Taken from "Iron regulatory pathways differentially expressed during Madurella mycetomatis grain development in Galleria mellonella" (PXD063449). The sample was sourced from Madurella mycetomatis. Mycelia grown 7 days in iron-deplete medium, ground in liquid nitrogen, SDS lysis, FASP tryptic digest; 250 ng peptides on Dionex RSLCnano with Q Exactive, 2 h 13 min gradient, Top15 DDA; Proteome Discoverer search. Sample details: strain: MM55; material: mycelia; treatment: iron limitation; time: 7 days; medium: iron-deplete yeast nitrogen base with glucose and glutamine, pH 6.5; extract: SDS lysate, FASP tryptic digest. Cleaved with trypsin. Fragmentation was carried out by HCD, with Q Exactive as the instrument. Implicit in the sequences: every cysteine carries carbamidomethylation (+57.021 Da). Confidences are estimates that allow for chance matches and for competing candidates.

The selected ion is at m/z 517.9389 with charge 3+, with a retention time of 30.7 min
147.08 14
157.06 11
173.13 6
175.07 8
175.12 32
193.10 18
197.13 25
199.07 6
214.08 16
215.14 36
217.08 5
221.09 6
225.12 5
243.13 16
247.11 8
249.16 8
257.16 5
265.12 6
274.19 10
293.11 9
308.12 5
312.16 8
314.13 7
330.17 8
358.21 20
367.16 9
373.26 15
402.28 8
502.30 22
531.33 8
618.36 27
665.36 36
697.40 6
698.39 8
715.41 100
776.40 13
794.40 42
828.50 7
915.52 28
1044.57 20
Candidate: SSGYIESLPSEVKR
Confidence in the match: very strong, 98%
PTMs: none
Molecular formula: C67H110N18O24
Error: +0.5 ppm
Share of listed intensity explained: 68%
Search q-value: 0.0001
Fragment ions: 715.41 [y6], 215.14 [internal-IE-28], 175.12 [y1], 915.52 [y8], 618.36 [y5], 1044.57 [y9], 358.21 [y6^2], 193.10 [internal-GY-28], 243.13 [internal-IE], 214.08 [b3-18], 147.08 [a2], 157.06 [b2-18], 175.07 [b2], 312.16 [internal-IES-18], 698.39 [y6-17], 330.17 [internal-IES], 402.28 [y3], 531.33 [y4], 828.50 [y7], 314.13 [internal-PSE], 199.07 [internal-ES-18], 221.09 [internal-GY], 697.40 [y6-18], 217.08 [internal-ES], 257.16 [y4-18^2], 308.12 [internal-SGY], 225.12 [internal-IE-18]